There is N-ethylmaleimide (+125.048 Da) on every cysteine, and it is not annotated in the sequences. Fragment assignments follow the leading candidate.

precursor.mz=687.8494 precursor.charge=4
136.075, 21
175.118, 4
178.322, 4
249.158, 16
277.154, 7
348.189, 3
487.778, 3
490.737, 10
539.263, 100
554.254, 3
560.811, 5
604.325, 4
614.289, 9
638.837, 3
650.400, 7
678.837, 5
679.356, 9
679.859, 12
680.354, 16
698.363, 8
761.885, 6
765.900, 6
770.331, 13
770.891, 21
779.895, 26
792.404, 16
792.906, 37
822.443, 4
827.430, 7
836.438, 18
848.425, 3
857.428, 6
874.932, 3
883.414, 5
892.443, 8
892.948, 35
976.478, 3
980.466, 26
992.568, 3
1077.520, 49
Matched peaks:
| m/z | ion |
|---|---|
| 136.08 | imm. Y |
| 175.12 | y1 |
| 249.16 | YI-28 internal |
| 277.15 | YI internal |
| 487.78 | b10-18^2 |
| 490.74 | y8^2 |
| 539.26 | y9^2 |
| 554.25 | y4 |
| 560.81 | b11^2 |
| 604.33 | b12^2 |
| 638.84 | b13-18^2 |
| 650.40 | b6 |
| 698.36 | b14^2 |
| 770.33 | y6 |
| 770.89 | b15-18^2 |
| 779.90 | b15^2 |
| 827.43 | b16-18^2 |
| 836.44 | b16^2 |
| 883.41 | y7 |
| 980.47 | y8 |
| 1077.52 | y9 |
Proposed peptide: KLHASIPSSAQSSTYIPPLSEESYR 0.99
Monoisotopic mass: 2747.3766 Da
Error: -3.0 ppm
Intensity explained: 66%
Bonds covered: 11 of 24
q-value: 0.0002

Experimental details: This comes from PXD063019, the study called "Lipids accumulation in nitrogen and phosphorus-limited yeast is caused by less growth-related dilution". Species listed for the study: Yarrowia lipolytica and Rhodotorula toruloides. Sample conditions: strain: IFO0880; material: cells; method: label-free data-dependent acquisition, Orbitrap Fusion Lumos. The protease here was trypsin. The method of fragmentation was HCD.